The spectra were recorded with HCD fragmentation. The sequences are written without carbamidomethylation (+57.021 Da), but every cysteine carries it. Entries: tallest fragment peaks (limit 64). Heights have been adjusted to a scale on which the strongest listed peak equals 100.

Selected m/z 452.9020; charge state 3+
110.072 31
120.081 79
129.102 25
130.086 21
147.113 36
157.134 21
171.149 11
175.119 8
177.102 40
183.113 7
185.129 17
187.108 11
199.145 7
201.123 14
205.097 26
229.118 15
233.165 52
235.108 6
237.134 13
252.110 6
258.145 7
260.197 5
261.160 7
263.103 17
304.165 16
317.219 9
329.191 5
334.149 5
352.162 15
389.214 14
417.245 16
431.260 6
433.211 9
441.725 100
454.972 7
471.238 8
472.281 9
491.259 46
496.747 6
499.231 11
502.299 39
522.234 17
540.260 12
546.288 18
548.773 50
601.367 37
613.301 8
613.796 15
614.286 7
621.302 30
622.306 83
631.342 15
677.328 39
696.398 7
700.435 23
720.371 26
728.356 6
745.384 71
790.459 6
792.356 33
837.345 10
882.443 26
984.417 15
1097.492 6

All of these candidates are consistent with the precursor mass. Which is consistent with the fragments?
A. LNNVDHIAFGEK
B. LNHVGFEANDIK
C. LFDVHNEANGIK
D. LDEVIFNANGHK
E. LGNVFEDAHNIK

C.

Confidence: very strong
Ions assigned: y1 147.113, y2 260.197, y3 317.219, y4 431.260, y5 502.299, y6 631.342, y7 745.384, y8 882.443, y8²⁺ 441.725, y9²⁺ 491.259, y10²⁺ 548.773, y11²⁺ 622.306, b2 261.160, b10 1097.492, y1-H2O 129.102, y1-NH3 130.086, y7-NH3 728.356, y8-NH3²⁺ 433.211, y11-H2O²⁺ 613.301, y11-NH3²⁺ 613.796, a2 233.165, internal FD-CO 235.108, internal VH 237.134, internal HN 252.110, internal FD 263.103, internal DVH 352.162, internal FDVH 499.231, Imm-H 110.072, Imm-F 120.081